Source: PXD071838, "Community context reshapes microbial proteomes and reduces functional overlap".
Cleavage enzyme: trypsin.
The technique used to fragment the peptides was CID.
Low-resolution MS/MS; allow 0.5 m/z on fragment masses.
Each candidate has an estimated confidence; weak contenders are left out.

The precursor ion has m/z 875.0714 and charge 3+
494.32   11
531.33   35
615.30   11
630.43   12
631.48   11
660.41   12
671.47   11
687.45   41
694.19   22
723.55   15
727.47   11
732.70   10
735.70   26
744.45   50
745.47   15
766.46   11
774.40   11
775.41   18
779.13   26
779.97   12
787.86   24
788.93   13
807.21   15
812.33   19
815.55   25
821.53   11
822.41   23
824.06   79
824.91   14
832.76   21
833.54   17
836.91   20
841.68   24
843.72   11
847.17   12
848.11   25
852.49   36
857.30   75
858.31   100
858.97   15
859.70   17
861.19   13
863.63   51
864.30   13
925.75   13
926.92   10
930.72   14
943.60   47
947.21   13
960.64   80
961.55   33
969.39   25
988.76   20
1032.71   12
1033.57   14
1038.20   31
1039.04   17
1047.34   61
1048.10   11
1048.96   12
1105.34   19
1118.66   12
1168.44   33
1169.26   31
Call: AAEAATAAM[+15.9949]AADKGGTTSAGESGVNQNR
How sure: probable
Mods: oxidation on M9 | Chemical formula: C102H171N35O44S | Calculated monoisotopic mass: 2622.1940 Da | Explained intensity: 29% | Bond coverage: 8 of 27 | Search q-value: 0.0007 | Source protein: DNA polymerase III PolC-type (polC, A0A1M6CCU0) | Taxon: Butyrivibrio fibrisolvens
Annotated peaks:
960.64  y9
1047.34  b24++
744.45  b17-H2O++
687.45  y6
531.33  y4
961.55  y9 isotope
1168.44  b26++
1038.20  b24-H2O++
832.76  b19++
861.19  b20++
925.75  b21++
630.43  y5
1118.66  y11
774.40  y7